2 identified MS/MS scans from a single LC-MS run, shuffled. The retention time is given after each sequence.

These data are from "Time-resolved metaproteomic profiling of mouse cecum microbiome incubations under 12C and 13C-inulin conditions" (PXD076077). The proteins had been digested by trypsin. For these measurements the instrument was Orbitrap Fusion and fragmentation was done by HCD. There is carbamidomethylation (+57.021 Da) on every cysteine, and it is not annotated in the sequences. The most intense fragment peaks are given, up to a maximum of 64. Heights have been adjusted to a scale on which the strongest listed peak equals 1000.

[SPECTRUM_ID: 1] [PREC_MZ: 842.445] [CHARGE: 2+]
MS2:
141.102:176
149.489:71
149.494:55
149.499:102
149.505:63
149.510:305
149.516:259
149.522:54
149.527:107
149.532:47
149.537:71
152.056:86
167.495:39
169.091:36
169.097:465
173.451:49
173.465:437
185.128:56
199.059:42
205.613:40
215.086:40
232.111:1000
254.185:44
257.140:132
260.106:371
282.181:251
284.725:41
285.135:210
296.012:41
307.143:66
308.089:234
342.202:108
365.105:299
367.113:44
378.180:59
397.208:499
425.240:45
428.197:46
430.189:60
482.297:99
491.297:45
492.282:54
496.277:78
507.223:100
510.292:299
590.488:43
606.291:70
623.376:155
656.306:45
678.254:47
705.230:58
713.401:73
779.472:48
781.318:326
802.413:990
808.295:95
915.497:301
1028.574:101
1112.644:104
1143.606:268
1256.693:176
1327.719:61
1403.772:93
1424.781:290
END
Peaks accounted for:
y2 +CK 307.143
y3 +A 378.180
y4 +E 507.223
y5 +V 606.291
y7 +PV 802.413
y8 +I 915.497
y9 +I 1028.574
y10 +D 1143.606
y11 +I 1256.693
y12 +A 1327.719
y13 +P 1424.781
b2 +CV 260.106
b4 +PA 428.197
b6 +ID 656.306
a2 232.111
PAI internal 282.181
IDI internal 342.202
PAID internal 397.208
PVVE internal 425.240
PVVEA internal 496.277
PAIDI internal 510.292
PAIDII internal 623.376
Best hit: CVPAIDIIPVVEACK
How sure: very high
Not ruled out: none close
tR = 67.4 min

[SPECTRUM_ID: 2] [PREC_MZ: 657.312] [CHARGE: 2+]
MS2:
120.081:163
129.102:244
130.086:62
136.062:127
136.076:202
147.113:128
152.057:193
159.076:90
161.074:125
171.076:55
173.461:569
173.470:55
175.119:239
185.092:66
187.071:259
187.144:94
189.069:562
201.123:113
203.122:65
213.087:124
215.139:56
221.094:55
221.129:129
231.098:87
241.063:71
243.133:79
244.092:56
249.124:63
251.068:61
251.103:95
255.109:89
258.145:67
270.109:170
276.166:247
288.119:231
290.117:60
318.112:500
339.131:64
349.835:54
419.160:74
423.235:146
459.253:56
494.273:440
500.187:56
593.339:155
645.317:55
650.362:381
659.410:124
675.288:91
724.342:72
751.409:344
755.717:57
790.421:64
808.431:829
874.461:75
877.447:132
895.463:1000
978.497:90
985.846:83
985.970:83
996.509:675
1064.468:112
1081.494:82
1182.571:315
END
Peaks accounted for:
y1 +R 175.119
y2 +T 276.166
y3 +F 423.235
y4 +A 494.273
y5 +V 593.339
y6 +G 650.362
y7 +T 751.409
y8 +G 808.431
y9 +S 895.463
y10 +T 996.509
y12 +GE 1182.571
b2 +MG 189.069
b3 +E 318.112
b4 +T 419.160
y8-H2O 790.421
y9-H2O 877.447
y10-H2O 978.497
a2 161.074
a3 290.117
GT internal 159.076
GE internal 187.071
ET-H2O internal 213.087
FT-CO internal 221.129
ET internal 231.098
FT internal 249.124
TGV internal 258.145
GET-H2O internal 270.109
GET internal 288.119
immonium F 120.081
Best hit: MGETSGTGVAFTR
How sure: very high
Not ruled out: none close
tR = 24.2 min